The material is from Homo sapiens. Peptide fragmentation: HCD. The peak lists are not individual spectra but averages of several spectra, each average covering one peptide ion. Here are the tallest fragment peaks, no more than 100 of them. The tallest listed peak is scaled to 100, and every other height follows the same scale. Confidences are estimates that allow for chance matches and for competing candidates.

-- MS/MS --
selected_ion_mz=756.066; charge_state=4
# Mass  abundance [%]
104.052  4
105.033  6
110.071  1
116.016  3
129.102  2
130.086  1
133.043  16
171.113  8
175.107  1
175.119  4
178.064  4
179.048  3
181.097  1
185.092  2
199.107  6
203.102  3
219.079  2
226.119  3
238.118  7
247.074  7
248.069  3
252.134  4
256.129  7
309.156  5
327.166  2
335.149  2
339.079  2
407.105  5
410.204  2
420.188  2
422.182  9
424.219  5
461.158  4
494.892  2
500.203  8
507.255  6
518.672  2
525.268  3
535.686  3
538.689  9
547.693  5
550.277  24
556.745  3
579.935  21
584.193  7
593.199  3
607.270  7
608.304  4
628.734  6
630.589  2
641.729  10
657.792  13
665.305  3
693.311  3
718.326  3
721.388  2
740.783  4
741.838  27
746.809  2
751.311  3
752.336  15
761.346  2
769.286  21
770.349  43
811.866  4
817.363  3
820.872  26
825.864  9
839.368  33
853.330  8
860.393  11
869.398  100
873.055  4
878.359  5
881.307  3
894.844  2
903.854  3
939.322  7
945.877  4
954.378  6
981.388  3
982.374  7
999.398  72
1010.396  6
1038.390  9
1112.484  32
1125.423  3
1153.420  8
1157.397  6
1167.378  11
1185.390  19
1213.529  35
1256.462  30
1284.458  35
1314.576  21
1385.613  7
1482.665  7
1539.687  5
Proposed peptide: MDC(cam)C(cam)ASRGC(cam)SVPTGPATTIC(cam)SSDKSC(cam)R (99%)
Modified residues: carbamidomethylation on C3, carbamidomethylation on C4, carbamidomethylation on C9, carbamidomethylation on C20 and carbamidomethylation on C26
Elemental formula: C114H193N39O45S6
Theoretical neutral mass: 3020.2337 Da
Explained intensity: 80%
Species: Homo sapiens
Order taken from the database: M1-D2, C4-R7, G8-S10
Marked peaks: 175.119 y1; 335.149 y2; 422.182 y3; 550.277 y4; 665.305 y5; 752.336 y6; 839.368 y7; 420.188 y7++; 999.398 y8; 500.203 y8++; 1112.484 y9; 556.745 y9++; 1213.529 y10; 607.270 y10++; 1314.576 y11; 657.792 y11++; 1385.613 y12; 693.311 y12++; 1482.665 y13; 741.838 y13++; 494.892 y13+++; 1539.687 y14; 770.349 y14++; 820.872 y15++; 869.398 y16++; 579.935 y16+++; 247.074 b2; 407.105 b3; 881.307 b7; 1185.390 b10; 593.199 b10++; 1284.458 b11; 981.388 y8-H2O; 982.374 y8-NH3; 761.346 y14-H2O++; 811.866 y15-H2O++; 860.393 y16-H2O++; 461.158 b8-NH3++; 1167.378 b10-H2O; 584.193 b10-H2O++; 219.079 a2; 1157.397 a10; 1256.462 a11; 171.113 PT-CO internal; 175.107 TT-CO internal; 181.097 PT-H2O internal; 185.092 TT-H2O internal; 199.107 PT internal; 203.102 TT internal; 226.119 GPA internal; 238.118 PTG-H2O internal; 248.069 C(cam)S internal; 256.129 PTG internal; 327.166 TGPA internal; 424.219 PTGPA internal; 525.268 PTGPAT internal; 104.052 imm. M; 133.043 imm. C(cam)